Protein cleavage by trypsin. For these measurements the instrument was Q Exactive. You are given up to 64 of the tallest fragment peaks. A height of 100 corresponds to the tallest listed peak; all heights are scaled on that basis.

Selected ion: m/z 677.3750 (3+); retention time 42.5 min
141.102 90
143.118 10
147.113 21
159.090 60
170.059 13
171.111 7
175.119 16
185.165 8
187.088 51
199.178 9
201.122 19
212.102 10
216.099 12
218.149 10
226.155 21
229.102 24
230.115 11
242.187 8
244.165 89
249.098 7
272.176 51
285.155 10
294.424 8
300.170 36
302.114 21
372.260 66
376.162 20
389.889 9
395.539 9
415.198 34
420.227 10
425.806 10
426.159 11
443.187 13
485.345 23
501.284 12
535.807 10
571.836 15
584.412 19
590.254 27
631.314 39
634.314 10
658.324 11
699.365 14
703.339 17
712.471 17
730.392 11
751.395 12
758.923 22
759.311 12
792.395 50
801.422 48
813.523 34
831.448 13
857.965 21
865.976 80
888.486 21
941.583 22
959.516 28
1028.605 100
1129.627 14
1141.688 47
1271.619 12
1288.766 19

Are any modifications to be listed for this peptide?
No, nothing to report.

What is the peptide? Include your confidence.
* IWDVNNFLSQTQVIKPK, 99%

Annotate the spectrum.
  147.113 y1+
  244.165 y2+
  372.260 y3+
  485.345 y4+
  584.412 y5+
  712.471 y6+
  813.523 y7+
  941.583 y8+
  1028.605 y9+
  1141.688 y10+
  1288.766 y11+
  758.923 y13++
  865.976 y15++
  300.170 b2+
  415.198 b3+
  226.155 y2-H2O+
  272.176 a2+
  201.122 int LS
  212.102 int QT-H2O
  216.099 int SQ
  230.115 int QT
  242.187 int IK
  302.114 int WD
  376.162 int NNF
  443.187 int DVNN
  159.090 imm(W)

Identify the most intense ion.
That's y9+ at m/z 1028.605, in other words the last 9 residues (SQTQVIKPK), charge 1+.

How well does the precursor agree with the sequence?
The computed m/z is 677.3738; the error is therefore +1.7 ppm.

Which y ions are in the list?
y1, y2, y3, y4, y5, y6, y7, y8, y9, y10, y11, y13 and y15.

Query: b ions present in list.
b2 and b3.